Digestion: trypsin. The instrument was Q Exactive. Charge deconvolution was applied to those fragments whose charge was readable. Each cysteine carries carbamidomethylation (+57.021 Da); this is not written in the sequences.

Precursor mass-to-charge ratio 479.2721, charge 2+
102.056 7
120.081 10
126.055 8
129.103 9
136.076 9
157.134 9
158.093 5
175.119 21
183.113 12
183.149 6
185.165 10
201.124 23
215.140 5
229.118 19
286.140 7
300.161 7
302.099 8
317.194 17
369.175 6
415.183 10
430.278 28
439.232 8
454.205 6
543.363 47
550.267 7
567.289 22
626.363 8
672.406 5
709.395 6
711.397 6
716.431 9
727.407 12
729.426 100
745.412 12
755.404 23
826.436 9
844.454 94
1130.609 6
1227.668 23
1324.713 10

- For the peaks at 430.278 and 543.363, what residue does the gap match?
  The gap is 113.085, which matches leucine or isoleucine (L/I), residue mass 113.084.

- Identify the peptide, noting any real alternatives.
  IDGELLAAR
Certainty: 99%

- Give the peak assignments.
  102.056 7 immonium E
120.081 10 unknown
126.055 8 unknown
129.103 9 unknown
136.076 9 unknown
157.134 9 unknown
158.093 5 y1-NH3
175.119 21 y1
183.113 12 unknown
183.149 6 unknown
185.165 10 unknown
201.124 23 a2
215.140 5 unknown
229.118 19 b2
286.140 7 b3
300.161 7 unknown
302.099 8 internal DGE
317.194 17 y3
369.175 6 unknown
415.183 10 b4
430.278 28 y4
439.232 8 unknown
454.205 6 unknown
543.363 47 y5
550.267 7 unknown
567.289 22 unknown
626.363 8 unknown
672.406 5 y6
709.395 6 unknown
711.397 6 unknown
716.431 9 unknown
727.407 12 unknown
729.426 100 y7
745.412 12 unknown
755.404 23 unknown
826.436 9 y8-H2O
844.454 94 y8
1130.609 6 unknown
1227.668 23 unknown
1324.713 10 unknown

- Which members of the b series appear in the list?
  b2, b3 and b4.